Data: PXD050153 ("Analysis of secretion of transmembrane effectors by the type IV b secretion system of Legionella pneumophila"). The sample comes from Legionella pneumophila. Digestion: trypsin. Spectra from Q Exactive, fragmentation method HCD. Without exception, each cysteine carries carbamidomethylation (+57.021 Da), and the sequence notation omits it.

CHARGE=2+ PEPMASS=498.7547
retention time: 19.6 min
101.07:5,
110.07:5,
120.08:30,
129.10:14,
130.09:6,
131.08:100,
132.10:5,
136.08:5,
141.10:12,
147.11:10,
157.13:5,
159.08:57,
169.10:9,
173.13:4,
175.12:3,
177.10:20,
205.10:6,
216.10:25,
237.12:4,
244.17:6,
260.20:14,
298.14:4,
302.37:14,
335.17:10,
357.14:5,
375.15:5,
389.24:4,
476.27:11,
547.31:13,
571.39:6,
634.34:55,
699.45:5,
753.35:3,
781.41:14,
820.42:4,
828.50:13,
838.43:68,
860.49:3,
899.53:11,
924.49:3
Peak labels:
- 147.11: y1 +K
- 260.20: y2 +L
- 389.24: y3 +E
- 476.27: y4 +S
- 547.31: y5 +A
- 634.34: y6 +S
- 781.41: y7 +F
- 838.43: y8 +G
- 159.08: b2 +SA
- 216.10: b3 +G
- 129.10: y1-H2O
- 130.09: y1-NH3
- 820.42: y8-H2O
- 131.08: a2
- 177.10: internal GF-CO
- 205.10: internal GF
- 375.15: internal SASE
- 120.08: immonium F
Best hit: SAGFSASELK (prob. 99%)
PTMs: none
Monoisotopic mass: 995.4924 Da
Precursor error: +2.5 ppm
Bonds covered: 8 of 9
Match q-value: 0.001
Order not shown by the fragments: S1-A2